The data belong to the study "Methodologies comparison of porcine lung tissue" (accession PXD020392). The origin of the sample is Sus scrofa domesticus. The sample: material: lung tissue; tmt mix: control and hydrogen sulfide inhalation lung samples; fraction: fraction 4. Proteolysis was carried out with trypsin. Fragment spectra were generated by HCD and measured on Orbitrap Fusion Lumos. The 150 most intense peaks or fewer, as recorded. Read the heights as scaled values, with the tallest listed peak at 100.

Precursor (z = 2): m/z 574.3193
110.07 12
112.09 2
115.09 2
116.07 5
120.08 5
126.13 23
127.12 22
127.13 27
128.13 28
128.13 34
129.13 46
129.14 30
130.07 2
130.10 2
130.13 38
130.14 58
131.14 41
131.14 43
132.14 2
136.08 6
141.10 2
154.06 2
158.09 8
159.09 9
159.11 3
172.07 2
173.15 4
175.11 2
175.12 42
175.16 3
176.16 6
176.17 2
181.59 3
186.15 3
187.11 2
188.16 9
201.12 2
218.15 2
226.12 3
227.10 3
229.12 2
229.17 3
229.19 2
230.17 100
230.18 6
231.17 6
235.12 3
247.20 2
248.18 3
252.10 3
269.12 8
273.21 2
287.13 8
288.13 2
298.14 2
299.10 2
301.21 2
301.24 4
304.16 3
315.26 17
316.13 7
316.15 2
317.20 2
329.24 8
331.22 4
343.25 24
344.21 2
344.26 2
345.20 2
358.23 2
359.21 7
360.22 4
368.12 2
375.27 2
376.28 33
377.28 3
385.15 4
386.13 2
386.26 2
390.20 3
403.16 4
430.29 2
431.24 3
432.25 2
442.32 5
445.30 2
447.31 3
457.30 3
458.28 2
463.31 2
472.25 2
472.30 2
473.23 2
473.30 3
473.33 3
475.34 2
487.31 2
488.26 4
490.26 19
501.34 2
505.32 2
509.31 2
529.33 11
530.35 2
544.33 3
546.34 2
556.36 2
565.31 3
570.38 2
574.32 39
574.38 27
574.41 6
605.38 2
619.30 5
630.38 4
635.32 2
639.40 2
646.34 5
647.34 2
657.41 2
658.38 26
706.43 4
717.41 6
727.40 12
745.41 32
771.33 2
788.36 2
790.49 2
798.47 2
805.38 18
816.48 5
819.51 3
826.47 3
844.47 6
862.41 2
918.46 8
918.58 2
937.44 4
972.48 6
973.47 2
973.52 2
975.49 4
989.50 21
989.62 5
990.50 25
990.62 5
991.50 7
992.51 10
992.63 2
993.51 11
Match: (+229.16)-LWESVER
Probability correct: 0.99
Theoretical neutral mass: 1146.6236 Da; Bonds covered: 6 of 6; Precursor neutral mass: 1146.624 Da; Residues whose order the peaks leave open: none
Matched peaks: 175.12 = y1, 304.16 = y2, 490.26 = y4, 619.30 = y5, 805.38 = y6, 343.25 = b1, 529.33 = b2, 658.38 = b3, 745.41 = b4, 844.47 = b5, 973.52 = b6, 158.09 = y1-NH3, 287.13 = y2-NH3, 472.25 = y4-H2O, 473.23 = y4-NH3, 788.36 = y6-NH3, 727.40 = b4-H2O, 826.47 = b5-H2O, 315.26 = a1, 501.34 = a2, 630.38 = a3, 717.41 = a4, 816.48 = a5, 565.31 = precursor-H2O^2+, 574.32 = precursor^2+, 298.14 = int. ESV-H2O, 316.15 = int. ESV, 385.15 = int. WES-H2O, 403.16 = int. WES, 112.09 = immonium R-NH3, 159.09 = immonium W, 230.17 = tag ion, 126.13 = reporter, 127.12 = reporter, 127.13 = reporter, 128.13 = reporter, 128.13 = reporter, 129.13 = reporter, 129.14 = reporter, 130.13 = reporter, 130.14 = reporter, 131.14 = reporter, 131.14 = reporter, 132.14 = reporter isotope, 231.17 = tag ion isotope, 344.26 = b1 isotope